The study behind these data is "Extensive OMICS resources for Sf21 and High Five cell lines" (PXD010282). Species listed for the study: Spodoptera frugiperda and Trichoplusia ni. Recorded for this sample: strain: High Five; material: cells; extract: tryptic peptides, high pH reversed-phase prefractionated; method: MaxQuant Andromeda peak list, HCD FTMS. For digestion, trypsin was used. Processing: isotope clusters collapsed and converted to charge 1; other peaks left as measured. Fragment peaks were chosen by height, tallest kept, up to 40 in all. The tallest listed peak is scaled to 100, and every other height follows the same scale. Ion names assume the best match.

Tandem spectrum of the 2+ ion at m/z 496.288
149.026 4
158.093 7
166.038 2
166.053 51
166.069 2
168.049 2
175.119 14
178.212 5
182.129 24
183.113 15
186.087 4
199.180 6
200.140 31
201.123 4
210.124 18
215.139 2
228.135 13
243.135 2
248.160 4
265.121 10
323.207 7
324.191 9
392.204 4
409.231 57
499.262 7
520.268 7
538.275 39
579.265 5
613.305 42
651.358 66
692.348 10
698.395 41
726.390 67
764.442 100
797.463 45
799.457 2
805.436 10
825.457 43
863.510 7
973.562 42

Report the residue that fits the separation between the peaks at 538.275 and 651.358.
The step is 113.083; leucine or isoleucine (L/I) has residue mass 113.084 and matches it.

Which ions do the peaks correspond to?
158.093: y1-NH3+
175.119: y1+
200.140: a2+
210.124: b2-H2O+
215.139: internal IE-CO
228.135: b2+
243.135: internal IE
323.207: b3-H2O+
324.191: b3-NH3+
392.204: y3-NH3+
409.231: y3+
520.268: y4-H2O+
538.275: y4+
651.358: y5+
764.442: y6+
863.510: y7+

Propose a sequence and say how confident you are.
{"QVIIEPHR": "very strong"}